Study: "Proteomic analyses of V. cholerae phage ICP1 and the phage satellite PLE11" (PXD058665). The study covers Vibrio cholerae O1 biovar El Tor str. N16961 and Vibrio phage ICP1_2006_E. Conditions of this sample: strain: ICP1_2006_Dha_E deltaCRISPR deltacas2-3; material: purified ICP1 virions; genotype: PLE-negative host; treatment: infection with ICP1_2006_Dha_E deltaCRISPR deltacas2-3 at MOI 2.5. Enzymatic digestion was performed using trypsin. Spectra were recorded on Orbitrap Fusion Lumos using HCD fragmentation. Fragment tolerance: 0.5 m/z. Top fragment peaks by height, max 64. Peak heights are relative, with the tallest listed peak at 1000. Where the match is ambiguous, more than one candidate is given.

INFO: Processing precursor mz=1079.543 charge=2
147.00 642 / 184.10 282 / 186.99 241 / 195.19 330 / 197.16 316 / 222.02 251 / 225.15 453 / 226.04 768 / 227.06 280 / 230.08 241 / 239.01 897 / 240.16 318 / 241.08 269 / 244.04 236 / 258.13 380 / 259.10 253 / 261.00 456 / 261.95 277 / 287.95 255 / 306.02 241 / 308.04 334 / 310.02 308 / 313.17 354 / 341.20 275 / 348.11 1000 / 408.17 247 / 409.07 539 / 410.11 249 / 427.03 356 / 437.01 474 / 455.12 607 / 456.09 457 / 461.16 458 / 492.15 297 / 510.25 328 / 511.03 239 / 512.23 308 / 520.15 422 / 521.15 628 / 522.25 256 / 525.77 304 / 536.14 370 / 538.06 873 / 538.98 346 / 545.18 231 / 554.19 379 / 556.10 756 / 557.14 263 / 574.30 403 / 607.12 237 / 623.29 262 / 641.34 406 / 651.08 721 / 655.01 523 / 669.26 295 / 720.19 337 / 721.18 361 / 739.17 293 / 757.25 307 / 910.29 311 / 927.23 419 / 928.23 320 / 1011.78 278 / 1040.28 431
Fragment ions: {"y1+ +K": 147.00, "y2+ +N": 261.00, "y3+ +S": 348.11, "y4+ +I": 461.16, "y5+ +I": 574.30, "b4+": 455.12, "b5+ +T": 556.10, "b6+ +L": 669.26, "b9+ +SGN": 927.23, "y2-NH3+": 244.04, "b9-NH3+": 910.29, "b5+ M+1": 557.14}
What it could be:
#1 ETSHTLSGNLGETQEIISNK (99%)
Molecular formula: C89H148N26O36
Precursor neutral mass: 2157.071 Da